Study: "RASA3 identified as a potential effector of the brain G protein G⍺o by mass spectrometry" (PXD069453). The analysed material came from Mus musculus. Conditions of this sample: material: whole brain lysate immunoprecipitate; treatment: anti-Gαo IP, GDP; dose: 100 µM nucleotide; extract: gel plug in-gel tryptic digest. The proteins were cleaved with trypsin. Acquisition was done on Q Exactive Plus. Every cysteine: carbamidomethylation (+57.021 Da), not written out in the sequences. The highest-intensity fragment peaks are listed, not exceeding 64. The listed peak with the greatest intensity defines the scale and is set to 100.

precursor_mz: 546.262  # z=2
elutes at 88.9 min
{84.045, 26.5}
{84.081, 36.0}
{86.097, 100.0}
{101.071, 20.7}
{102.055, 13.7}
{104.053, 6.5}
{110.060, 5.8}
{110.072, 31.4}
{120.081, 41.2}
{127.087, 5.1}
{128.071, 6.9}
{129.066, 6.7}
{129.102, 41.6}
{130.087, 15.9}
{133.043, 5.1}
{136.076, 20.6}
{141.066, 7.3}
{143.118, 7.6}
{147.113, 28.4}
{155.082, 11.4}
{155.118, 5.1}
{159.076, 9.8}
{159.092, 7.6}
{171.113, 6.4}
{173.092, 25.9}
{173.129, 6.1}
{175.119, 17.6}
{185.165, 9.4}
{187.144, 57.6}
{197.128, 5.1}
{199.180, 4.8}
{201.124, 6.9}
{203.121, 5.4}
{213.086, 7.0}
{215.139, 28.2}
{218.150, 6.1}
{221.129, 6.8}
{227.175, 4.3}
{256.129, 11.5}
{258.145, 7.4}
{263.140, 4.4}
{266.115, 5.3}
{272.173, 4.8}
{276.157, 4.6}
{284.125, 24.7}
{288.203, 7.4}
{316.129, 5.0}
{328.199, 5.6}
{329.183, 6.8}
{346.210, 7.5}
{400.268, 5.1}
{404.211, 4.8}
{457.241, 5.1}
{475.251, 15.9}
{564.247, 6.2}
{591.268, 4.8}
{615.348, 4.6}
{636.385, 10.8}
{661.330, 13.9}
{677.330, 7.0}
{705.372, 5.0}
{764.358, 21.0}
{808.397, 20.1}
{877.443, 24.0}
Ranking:
1) [Delta:H(2)C(2)]-EQFWEQAK [very likely]
PTMs: an acetaldehyde adduct on the N-terminus | Species: Mus musculus | Residues whose order the peaks leave open: E1-Q2
Marked peaks:
{84.045, 26.5} E-H2O immonium
{84.081, 36.0} K-NH3 immonium
{86.097, 100.0} n/a
{101.071, 20.7} Q immonium
{102.055, 13.7} E immonium
{104.053, 6.5} n/a
{110.060, 5.8} n/a
{110.072, 31.4} n/a
{120.081, 41.2} F immonium
{127.087, 5.1} n/a
{128.071, 6.9} a1
{129.066, 6.7} n/a
{129.102, 41.6} y1-H2O
{130.087, 15.9} y1-NH3
{133.043, 5.1} n/a
{136.076, 20.6} n/a
{141.066, 7.3} n/a
{143.118, 7.6} n/a
{147.113, 28.4} y1
{155.082, 11.4} n/a
{155.118, 5.1} n/a
{159.076, 9.8} n/a
{159.092, 7.6} W immonium
{171.113, 6.4} n/a
{173.092, 25.9} n/a
{173.129, 6.1} n/a
{175.119, 17.6} n/a
{185.165, 9.4} n/a
{187.144, 57.6} n/a
{197.128, 5.1} n/a
{199.180, 4.8} n/a
{201.124, 6.9} y2-NH3
{203.121, 5.4} n/a
{213.086, 7.0} n/a
{215.139, 28.2} n/a
{218.150, 6.1} y2
{221.129, 6.8} n/a
{227.175, 4.3} n/a
{256.129, 11.5} a2
{258.145, 7.4} n/a
{263.140, 4.4} n/a
{266.115, 5.3} b2-H2O
{272.173, 4.8} n/a
{276.157, 4.6} n/a
{284.125, 24.7} b2
{288.203, 7.4} n/a
{316.129, 5.0} n/a
{328.199, 5.6} y3-H2O
{329.183, 6.8} y3-NH3
{346.210, 7.5} y3
{400.268, 5.1} n/a
{404.211, 4.8} n/a
{457.241, 5.1} y4-H2O
{475.251, 15.9} y4
{564.247, 6.2} n/a
{591.268, 4.8} n/a
{615.348, 4.6} n/a
{636.385, 10.8} n/a
{661.330, 13.9} y5
{677.330, 7.0} n/a
{705.372, 5.0} n/a
{764.358, 21.0} n/a
{808.397, 20.1} y6
{877.443, 24.0} n/a